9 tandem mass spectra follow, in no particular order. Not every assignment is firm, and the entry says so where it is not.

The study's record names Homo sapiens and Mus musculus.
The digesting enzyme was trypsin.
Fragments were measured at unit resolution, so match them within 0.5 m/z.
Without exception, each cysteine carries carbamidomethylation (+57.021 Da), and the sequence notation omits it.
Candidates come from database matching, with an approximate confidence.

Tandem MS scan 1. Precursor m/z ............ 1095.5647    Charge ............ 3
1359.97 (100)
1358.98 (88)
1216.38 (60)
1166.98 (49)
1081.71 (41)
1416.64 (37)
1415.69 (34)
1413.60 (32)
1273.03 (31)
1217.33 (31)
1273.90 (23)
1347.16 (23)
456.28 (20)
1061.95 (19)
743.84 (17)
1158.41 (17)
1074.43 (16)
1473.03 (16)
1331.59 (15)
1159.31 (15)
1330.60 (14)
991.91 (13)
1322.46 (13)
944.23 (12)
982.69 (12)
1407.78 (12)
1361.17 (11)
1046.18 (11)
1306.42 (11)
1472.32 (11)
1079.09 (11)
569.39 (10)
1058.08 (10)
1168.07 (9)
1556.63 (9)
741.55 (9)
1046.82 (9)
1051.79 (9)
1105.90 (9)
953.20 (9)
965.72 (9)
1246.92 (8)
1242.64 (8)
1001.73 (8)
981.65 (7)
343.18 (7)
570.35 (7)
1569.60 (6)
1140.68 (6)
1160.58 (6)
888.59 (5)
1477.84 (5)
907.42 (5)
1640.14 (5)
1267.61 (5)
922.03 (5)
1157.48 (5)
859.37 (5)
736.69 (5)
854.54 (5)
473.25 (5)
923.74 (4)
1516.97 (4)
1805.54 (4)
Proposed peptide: (carb)-AVELLGDIVQNCSLEDSQIEKERDVILR
ID confidence: 0.40
Peak assignments: 743.84 -> y12 2+ | 922.03 -> y15 2+ +LED | 965.72 -> y16 2+ +S | 1166.98 -> y19 2+ +QNC | 1216.38 -> y20 2+ +V | 1273.03 -> y21 2+ +I | 1330.60 -> y22 2+ +D | 1358.98 -> y23 2+ +G | 1415.69 -> y24 2+ +L | 981.65 -> y25 3+ +L | 343.18 -> b3 +(carb)-AVE | 456.28 -> b4 +L | 569.39 -> b5 +L | 741.55 -> b7 +GD | 854.54 -> b8 +I | 1081.71 -> b10 +VQ | 944.23 -> b17 2+ | 1140.68 -> y9-NH3

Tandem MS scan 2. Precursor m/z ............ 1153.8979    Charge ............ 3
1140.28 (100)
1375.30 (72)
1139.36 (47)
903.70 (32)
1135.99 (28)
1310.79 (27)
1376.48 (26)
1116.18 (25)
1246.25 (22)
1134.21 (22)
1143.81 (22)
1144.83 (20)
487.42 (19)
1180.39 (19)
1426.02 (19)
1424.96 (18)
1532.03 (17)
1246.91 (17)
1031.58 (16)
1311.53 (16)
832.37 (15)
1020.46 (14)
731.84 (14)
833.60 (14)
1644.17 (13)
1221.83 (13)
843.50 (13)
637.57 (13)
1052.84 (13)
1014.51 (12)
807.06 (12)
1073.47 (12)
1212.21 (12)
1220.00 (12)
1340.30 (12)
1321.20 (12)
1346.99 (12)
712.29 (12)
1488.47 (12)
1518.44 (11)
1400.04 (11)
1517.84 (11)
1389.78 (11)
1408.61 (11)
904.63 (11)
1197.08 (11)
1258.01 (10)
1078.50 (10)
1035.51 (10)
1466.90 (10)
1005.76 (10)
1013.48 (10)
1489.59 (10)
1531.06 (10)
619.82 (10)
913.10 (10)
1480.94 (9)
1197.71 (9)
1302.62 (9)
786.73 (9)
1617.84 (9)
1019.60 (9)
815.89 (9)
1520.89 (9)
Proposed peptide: (carb)-ALEQQVEEMKTQLEELEDELQATEDAKLR
ID confidence: 0.60
Peak assignments: 487.42 -> y4 | 903.70 -> y8 | 1031.58 -> y9 +Q | 637.57 -> y11 2+ +EL | 1517.84 -> y13 +ED | 1180.39 -> y20 2+ | 1488.47 -> y25 2+ | 1035.51 -> y26 3+ +Q | 1078.50 -> y27 3+ +E | 712.29 -> b6 | 786.73 -> b13 2+ | 1116.18 -> y19 2+ or y28 3+ | 904.63 -> y8 iso1

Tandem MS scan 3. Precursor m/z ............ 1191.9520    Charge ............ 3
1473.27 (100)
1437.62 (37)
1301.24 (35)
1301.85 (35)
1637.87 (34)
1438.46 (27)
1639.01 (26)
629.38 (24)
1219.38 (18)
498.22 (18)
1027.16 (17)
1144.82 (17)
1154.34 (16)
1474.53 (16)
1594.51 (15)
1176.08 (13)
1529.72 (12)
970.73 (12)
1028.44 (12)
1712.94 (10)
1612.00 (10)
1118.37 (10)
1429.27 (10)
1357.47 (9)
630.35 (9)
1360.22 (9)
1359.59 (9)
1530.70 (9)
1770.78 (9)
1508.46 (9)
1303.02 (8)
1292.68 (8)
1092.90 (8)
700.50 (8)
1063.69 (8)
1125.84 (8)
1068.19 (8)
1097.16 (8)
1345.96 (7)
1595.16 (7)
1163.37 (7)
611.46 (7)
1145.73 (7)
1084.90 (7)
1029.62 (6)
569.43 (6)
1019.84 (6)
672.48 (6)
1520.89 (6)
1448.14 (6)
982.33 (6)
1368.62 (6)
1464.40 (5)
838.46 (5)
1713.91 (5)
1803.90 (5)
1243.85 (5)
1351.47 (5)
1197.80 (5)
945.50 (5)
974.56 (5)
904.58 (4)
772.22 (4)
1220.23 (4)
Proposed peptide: SSKNVPGNWIHYCFMDTLLLSTVLWITIHK
ID confidence: 0.25
Close rivals: (carb)-ASVSELACIYSALILHDDEVTVTEDKINALIK (confidence 0.25)
Peak assignments for the first candidate: 498.22 -> y4 | 611.46 -> y5 +I | 1197.80 -> y10 | 1637.87 -> y14 | 772.22 -> b13 2+ | 1292.68 -> y11-H2O | 1520.89 -> y25-H2O 2+ | 1473.27 -> b25-H2O 2+ | 1529.72 -> y25 2+ or b26-H2O 2+ | 1639.01 -> y14 iso1

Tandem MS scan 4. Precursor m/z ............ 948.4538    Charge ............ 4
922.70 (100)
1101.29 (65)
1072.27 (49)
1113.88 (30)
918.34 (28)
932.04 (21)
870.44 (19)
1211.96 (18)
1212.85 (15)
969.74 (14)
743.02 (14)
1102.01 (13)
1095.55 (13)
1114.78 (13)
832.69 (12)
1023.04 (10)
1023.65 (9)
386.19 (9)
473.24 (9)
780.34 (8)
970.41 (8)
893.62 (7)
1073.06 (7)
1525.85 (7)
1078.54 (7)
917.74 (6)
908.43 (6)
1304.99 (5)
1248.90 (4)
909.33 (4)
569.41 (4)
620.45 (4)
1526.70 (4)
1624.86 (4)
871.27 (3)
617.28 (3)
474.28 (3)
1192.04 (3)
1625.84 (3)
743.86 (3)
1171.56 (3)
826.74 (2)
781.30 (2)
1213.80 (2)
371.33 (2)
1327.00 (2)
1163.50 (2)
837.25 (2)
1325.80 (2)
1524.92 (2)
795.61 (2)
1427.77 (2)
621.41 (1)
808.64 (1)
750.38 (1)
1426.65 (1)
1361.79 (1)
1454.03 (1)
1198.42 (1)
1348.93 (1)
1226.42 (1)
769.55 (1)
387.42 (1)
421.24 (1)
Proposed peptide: unassigned

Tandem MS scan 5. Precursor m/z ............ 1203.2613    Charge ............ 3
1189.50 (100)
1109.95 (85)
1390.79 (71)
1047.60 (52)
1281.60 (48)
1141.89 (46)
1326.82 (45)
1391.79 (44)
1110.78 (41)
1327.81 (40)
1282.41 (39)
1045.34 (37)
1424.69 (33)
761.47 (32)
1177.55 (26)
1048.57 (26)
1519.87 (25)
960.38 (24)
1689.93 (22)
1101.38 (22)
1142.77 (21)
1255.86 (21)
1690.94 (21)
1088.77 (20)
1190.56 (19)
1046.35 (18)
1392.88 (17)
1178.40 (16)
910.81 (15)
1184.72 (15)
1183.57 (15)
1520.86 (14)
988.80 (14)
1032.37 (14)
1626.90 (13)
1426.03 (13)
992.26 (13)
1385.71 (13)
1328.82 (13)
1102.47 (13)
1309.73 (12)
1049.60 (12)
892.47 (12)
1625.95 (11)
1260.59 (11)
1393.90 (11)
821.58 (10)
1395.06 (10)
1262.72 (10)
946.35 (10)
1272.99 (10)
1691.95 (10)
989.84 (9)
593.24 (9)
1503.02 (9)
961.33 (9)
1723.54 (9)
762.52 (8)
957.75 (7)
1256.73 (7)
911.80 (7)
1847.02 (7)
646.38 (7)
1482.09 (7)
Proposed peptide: (carb)-GIYLRDPVQVAAPSDHGVGIEPVFPENTENSEK
ID confidence: 0.35
Peak assignments: 821.58 -> y7 | 1047.60 -> y9 +PE | 1390.79 -> y12 +PVF | 1519.87 -> y13 +E | 1689.93 -> y15 +GI | 992.26 -> y18 2+ +HGV | 1141.89 -> y21 2+ +PSD | 1424.69 -> y27 2+ | 1482.09 -> y28 2+ +D | 646.38 -> b5 | 761.47 -> b6 +D | 957.75 -> b8 +PV | 1184.72 -> b10 +QV | 593.24 -> b10 2+ | 1255.86 -> b11 +A | 1326.82 -> b12 +A | 1625.95 -> b15 +PSD | 910.81 -> b17 2+ +HG | 960.38 -> b18 2+ +V | 988.80 -> b19 2+ +G | 1045.34 -> b20 2+ +I | 1109.95 -> b21 2+ +E | 1281.60 -> b24 2+ +PVF | 1309.73 -> b12-NH3 | 1177.55 -> y22 2+ or y10-NH3 | 762.52 -> b6 iso1 | 1048.57 -> y9 iso1 | 1256.73 -> b11 iso1 | 1327.81 -> b12 iso1 | 1391.79 -> y12 iso1 | 1520.86 -> y13 iso1 | 1626.90 -> b15 iso1 | 1690.94 -> y15 iso1

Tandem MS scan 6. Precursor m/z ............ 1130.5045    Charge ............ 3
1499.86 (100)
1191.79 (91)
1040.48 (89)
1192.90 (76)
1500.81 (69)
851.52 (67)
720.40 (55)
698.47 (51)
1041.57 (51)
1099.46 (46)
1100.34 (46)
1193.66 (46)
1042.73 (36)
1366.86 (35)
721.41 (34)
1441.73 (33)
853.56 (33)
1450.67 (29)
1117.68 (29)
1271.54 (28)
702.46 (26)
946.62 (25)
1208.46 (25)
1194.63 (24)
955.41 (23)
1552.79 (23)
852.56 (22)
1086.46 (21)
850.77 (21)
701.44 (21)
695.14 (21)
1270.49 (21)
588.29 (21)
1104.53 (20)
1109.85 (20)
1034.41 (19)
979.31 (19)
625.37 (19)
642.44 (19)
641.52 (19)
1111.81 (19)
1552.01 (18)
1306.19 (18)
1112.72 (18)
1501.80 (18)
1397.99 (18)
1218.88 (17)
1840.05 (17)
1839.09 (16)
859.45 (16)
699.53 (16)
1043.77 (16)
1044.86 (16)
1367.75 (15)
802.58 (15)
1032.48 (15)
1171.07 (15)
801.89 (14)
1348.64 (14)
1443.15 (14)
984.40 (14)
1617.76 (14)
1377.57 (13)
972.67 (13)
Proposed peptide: (carb)-LYQSAGGMPGGMPGGFPGGGAPPSGGASSGPTIEEVD
ID confidence: 0.40
Peak assignments: 802.58 -> y7 | 859.45 -> y8 +G | 946.62 -> y9 +S | 1104.53 -> y11 +AS | 1218.88 -> y13 +GG | 1499.86 -> y16 +PPS | 1839.09 -> y21 | 720.40 -> b7 | 851.52 -> b8 +M | 853.56 -> b18 2+ | 1552.79 -> y17-H2O | 702.46 -> b7-H2O | 852.56 -> b8 iso1 | 1500.81 -> y16 iso1 | 1840.05 -> y21 iso1

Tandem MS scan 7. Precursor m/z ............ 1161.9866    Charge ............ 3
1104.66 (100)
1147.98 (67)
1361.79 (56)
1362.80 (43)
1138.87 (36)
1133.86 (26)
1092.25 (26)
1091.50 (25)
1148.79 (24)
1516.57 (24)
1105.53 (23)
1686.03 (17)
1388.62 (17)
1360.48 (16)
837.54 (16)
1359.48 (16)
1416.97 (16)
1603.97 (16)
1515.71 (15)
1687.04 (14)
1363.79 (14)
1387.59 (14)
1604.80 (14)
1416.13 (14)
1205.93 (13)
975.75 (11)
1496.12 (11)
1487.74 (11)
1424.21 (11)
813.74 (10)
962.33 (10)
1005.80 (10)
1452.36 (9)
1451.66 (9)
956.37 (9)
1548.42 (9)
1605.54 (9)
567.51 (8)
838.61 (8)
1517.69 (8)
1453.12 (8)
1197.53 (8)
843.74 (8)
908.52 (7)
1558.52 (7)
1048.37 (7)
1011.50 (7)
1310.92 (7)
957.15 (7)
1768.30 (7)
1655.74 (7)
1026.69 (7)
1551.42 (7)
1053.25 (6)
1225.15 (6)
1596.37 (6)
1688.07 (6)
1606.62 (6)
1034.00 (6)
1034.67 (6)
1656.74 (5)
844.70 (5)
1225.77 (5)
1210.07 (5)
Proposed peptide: not identified

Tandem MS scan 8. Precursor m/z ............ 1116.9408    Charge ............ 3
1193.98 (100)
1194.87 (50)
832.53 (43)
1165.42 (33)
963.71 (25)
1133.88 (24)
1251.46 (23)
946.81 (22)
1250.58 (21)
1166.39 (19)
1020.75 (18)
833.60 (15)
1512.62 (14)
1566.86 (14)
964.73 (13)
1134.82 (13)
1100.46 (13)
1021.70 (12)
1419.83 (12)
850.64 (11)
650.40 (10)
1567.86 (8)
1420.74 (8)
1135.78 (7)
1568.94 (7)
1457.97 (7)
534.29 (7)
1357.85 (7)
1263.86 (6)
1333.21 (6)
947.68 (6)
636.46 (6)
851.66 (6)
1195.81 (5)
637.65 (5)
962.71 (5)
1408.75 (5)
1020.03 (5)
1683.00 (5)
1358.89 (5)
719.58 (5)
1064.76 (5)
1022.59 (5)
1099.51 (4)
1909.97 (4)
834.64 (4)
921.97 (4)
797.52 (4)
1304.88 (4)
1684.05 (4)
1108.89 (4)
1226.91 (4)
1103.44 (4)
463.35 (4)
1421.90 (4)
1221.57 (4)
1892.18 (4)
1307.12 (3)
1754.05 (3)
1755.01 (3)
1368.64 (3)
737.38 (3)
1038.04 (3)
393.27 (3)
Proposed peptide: (carb)-GLLPLVTILGLPNLPIDFPTSAACQAVAGVCK
ID confidence: 0.35
Peak assignments: 463.35 -> y4 | 534.29 -> y5 +A | 832.53 -> y8 +QAV | 1221.57 -> y12 | 1419.83 -> y14 +PT | 1566.86 -> y15 +F | 946.81 -> y18 2+ +PID | 1165.42 -> y22 2+ | 1193.98 -> y23 2+ +G | 636.46 -> b6 | 850.64 -> b8 +TI | 963.71 -> b9 +L | 1020.75 -> b10 +G | 1133.88 -> b11 +L | 1457.97 -> b14 +PNL | 1064.76 -> b20 2+ | 719.58 -> b7-H2O | 1250.58 -> y24 2+ or b24-H2O 2+ | 833.60 -> y8 iso1 | 851.66 -> b8 iso1 | 964.73 -> b9 iso1 | 1021.70 -> b10 iso1 | 1134.82 -> b11 iso1 | 1420.74 -> y14 iso1 | 1567.86 -> y15 iso1

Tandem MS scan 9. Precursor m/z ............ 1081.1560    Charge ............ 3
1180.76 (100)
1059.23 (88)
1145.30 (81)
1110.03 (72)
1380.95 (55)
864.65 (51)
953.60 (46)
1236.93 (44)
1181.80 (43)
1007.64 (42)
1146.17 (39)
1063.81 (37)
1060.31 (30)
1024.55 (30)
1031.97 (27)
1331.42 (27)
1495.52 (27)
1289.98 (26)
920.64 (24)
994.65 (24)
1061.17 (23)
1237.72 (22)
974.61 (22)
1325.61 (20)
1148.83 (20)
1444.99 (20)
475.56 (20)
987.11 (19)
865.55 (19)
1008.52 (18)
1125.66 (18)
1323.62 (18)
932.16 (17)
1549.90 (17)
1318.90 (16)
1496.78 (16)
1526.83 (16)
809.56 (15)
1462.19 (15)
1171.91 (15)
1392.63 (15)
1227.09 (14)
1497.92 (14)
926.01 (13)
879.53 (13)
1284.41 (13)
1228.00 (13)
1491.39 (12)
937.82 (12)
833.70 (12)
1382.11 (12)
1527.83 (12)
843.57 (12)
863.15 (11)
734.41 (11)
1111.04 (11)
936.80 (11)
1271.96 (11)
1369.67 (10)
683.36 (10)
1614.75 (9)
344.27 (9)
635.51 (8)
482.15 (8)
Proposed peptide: (carb)-FAGYVTSIAATELEDDDDDYSSSTSLLGQK
ID confidence: 0.35
Peak assignments: 833.70 -> y8 | 920.64 -> y9 +S | 1007.64 -> y10 +S | 937.82 -> y17 2+ | 994.65 -> y18 2+ +L | 1059.23 -> y19 2+ +E | 1145.30 -> y21 2+ +AT | 1180.76 -> y22 2+ +A | 1236.93 -> y23 2+ +I | 1331.42 -> y25 2+ +TS | 1380.95 -> y26 2+ +V | 1462.19 -> y27 2+ +Y | 482.15 -> b4 | 953.60 -> b9 | 1024.55 -> b10 +A | 1125.66 -> b11 +T | 1496.78 -> b14 +ELE | 1008.52 -> y10 iso1 | 1497.92 -> b14 iso1